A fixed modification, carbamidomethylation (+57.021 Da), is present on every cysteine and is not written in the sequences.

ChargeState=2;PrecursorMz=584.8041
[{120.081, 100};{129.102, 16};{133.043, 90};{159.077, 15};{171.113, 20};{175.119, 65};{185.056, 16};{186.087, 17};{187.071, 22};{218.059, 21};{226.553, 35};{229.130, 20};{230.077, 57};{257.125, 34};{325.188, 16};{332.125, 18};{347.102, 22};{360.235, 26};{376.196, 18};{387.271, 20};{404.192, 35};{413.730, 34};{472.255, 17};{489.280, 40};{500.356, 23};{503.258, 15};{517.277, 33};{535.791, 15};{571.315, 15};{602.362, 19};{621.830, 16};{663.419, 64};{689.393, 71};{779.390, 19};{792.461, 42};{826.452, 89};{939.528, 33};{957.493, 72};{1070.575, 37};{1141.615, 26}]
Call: DNFEYIVLR
How sure: confident, 99%
PTMs: none
Chemical formula: C54H81N13O16
Precursor mass error: +1.0 ppm
Bonds covered: 6 of 8
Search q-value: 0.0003
Protein match: Uncharacterized protein (Ferpe_1141, H9UCJ9)
Position in protein: 11-19
Species: Fervidobacterium pennivorans
Order not shown by the fragments: D1-N2, V7-L8
Matched peaks: imm(F) = 120.081 | y1 = 175.119 | b2 = 230.077 | y3 = 387.271 | y4 = 500.356 | y5 = 663.419 | y6 = 792.461 | y7 = 939.528

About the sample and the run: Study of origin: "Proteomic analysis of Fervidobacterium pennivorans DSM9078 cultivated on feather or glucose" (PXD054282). Sample organism: Fervidobacterium pennivorans DSM 9078. Recorded for this sample: strain: DSM 9078; genome: CP003260. Peptides were produced with trypsin as the protease. The instrument used was Orbitrap Exploris 480.